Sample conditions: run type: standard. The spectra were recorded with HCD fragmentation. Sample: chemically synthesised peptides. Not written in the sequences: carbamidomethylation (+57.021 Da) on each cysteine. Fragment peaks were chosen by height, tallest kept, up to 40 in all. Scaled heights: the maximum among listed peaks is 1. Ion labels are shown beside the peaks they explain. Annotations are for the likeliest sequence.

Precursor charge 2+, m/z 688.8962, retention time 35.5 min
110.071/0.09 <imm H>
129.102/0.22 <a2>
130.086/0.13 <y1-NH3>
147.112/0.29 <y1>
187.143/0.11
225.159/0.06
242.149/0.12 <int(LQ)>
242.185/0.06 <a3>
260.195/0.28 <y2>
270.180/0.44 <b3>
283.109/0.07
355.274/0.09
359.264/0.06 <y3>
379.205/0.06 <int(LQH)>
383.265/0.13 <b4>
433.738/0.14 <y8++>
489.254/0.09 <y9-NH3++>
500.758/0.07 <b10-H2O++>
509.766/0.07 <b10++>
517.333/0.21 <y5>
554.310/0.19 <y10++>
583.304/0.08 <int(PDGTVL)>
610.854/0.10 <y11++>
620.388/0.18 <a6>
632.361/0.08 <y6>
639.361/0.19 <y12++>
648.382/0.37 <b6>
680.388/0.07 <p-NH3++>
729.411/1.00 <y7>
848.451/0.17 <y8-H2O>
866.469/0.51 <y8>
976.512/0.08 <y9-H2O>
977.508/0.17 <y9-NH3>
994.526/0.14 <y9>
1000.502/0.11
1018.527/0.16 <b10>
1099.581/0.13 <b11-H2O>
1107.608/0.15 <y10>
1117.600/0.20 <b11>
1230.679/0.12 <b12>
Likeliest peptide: VGILQHPDGTVLK
Probability: 99%
Mods: none
Molecular formula: C62H105N17O18
Precursor mass error: -3.3 ppm
Intensity explained: 94%
Cleavages seen: 11 of 12
Neutral mass: 1375.778 Da
Residues whose order the peaks leave open: G9-T10